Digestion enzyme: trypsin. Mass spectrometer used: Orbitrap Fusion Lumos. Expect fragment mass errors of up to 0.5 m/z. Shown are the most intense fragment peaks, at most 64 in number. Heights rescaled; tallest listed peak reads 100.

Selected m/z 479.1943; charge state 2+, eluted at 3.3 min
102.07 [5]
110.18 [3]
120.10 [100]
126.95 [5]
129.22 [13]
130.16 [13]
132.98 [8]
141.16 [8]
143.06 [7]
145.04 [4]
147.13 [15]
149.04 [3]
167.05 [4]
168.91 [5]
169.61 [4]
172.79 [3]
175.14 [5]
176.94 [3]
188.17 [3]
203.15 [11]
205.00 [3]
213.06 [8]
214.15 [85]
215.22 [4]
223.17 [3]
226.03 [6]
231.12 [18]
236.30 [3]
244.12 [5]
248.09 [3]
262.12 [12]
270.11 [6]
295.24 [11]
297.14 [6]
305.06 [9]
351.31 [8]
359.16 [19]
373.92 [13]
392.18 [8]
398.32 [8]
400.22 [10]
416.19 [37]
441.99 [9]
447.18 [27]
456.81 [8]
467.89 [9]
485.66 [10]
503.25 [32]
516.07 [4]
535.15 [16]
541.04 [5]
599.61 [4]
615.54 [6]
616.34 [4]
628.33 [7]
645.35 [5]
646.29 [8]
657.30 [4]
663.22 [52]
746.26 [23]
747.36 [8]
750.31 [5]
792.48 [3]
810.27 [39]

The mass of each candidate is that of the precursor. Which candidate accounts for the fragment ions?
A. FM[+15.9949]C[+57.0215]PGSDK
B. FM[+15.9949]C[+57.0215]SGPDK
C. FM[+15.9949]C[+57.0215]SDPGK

The answer is B. Count of matched b and y ions: 7 for A, 9 for B and 7 for C.

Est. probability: 99%
Matched peaks:
| m/z | ion |
|---|---|
| 147.13 | y1 |
| 262.12 | y2 |
| 359.16 | y3 |
| 416.19 | y4 |
| 503.25 | y5 |
| 663.22 | y6 |
| 810.27 | y7 |
| 244.12 | y2-18 |
| 646.29 | y6-17 |